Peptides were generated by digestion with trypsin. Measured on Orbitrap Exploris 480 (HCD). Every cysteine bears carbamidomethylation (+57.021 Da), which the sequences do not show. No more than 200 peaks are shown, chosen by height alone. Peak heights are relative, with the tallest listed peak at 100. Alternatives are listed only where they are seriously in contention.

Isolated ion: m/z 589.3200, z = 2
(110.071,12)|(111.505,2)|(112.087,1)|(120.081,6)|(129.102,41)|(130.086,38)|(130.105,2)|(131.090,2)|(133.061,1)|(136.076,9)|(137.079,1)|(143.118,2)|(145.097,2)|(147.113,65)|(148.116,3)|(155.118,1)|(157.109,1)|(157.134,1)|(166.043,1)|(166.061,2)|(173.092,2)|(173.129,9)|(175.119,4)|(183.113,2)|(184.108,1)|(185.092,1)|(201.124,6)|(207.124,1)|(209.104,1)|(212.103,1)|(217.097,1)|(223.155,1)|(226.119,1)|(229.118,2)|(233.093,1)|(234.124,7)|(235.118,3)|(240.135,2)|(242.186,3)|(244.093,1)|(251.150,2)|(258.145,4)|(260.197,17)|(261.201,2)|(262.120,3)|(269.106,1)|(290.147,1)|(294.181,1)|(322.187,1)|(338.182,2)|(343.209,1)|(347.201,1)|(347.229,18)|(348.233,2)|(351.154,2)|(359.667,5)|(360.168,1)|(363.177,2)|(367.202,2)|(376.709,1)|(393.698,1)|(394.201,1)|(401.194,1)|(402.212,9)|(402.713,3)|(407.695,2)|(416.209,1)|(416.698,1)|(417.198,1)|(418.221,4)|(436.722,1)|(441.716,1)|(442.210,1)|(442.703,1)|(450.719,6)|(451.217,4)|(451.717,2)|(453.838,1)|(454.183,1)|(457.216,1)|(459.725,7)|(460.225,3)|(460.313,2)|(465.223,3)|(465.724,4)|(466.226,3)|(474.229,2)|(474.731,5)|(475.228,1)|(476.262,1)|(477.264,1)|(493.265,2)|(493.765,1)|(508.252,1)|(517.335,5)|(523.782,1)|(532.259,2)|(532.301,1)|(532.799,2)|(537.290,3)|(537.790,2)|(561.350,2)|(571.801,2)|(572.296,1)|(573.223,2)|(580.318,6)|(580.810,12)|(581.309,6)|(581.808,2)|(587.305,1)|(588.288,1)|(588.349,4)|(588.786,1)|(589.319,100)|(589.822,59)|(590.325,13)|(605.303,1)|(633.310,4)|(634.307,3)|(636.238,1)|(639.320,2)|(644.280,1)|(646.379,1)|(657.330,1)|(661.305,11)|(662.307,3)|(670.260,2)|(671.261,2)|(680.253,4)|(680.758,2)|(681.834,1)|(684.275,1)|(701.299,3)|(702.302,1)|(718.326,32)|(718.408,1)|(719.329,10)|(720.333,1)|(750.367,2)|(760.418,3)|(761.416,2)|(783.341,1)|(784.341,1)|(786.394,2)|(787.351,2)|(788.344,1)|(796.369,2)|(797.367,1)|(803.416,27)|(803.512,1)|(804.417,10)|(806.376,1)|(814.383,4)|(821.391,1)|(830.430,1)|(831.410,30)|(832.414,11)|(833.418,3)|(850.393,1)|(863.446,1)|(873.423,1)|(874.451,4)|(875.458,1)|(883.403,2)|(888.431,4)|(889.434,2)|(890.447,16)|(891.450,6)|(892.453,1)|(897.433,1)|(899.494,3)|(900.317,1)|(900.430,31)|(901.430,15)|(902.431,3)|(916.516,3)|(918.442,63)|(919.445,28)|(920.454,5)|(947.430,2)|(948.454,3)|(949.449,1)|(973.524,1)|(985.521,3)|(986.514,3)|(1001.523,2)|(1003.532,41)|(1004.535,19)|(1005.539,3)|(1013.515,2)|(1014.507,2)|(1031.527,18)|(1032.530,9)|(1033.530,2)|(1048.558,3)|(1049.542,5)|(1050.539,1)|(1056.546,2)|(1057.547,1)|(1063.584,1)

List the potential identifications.
1. NFRNEGISIK [99%]

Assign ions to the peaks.
112.087 imm(R-NH3), 120.081 imm(F), 129.102 y1-H2O, 130.086 y1-NH3, 130.105 y1-H2O isotope, 131.090 y1-NH3 isotope, 147.113 y1, 148.116 y1 isotope, 173.129 IS-CO internal, 183.113 IS-H2O internal, 201.124 IS internal, 234.124 a2, 240.135 GIS-H2O internal, 242.186 y2-H2O, 244.093 NE internal, 258.145 GIS internal, 260.197 y2, 261.201 y2 isotope, 262.120 b2, 347.229 y3, 348.233 y3 isotope, 351.154 b6-NH3^2+, 359.667 b6^2+, 360.168 b6^2+ isotope, 401.194 b3-NH3, 407.695 b7-NH3^2+, 416.209 b7^2+, 418.221 b3, 450.719 b8-H2O^2+, 451.217 b8-H2O^2+ isotope, 451.717 b8-H2O^2+ 2nd isotope, 457.216 RNEG internal, 459.725 b8^2+, 460.225 b8^2+ isotope, 460.313 y4, 517.335 y5, 523.782 y9-NH3^2+, 532.259 b4, 532.301 y9^2+, 580.318 prec-H2O^2+, 580.810 prec-NH3^2+, 581.309 prec-NH3^2+ isotope, 581.808 prec-NH3^2+ 2nd isotope, 589.319 prec^2+, 589.822 prec^2+ isotope, 590.325 prec^2+ 2nd isotope, 633.310 a5, 634.307 a5 isotope, 644.280 b5-NH3, 646.379 y6, 661.305 b5, 662.307 b5 isotope, 701.299 b6-NH3, 702.302 b6-NH3 isotope, 718.326 b6, 719.329 b6 isotope, 720.333 b6 2nd isotope, 760.418 y7, 761.416 y7 isotope, 803.416 a7, 804.417 a7 isotope, 814.383 b7-NH3, 831.410 b7, 832.414 b7 isotope, 833.418 b7 2nd isotope, 890.447 a8, 891.450 a8 isotope, 892.453 a8 2nd isotope, 899.494 y8-NH3, 900.430 b8-H2O, 901.430 b8-H2O isotope, 902.431 b8-H2O 2nd isotope, 916.516 y8, 918.442 b8, 919.445 b8 isotope, 920.454 b8 2nd isotope, 1003.532 a9, 1004.535 a9 isotope, 1005.539 a9 2nd isotope, 1013.515 b9-H2O, 1014.507 b9-NH3, 1031.527 b9, 1032.530 b9 isotope, 1033.530 b9 2nd isotope, 1063.584 y9

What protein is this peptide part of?
Lysine--tRNA ligase (lysS, A0A857DGK2), residues 245 to 254.

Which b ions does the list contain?
b2, b3, b4, b5, b6, b7, b8 and b9.

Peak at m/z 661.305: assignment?
The ion b5 accounts for m/z 661.305: the first 5 residues (NFRNE), charge 1+.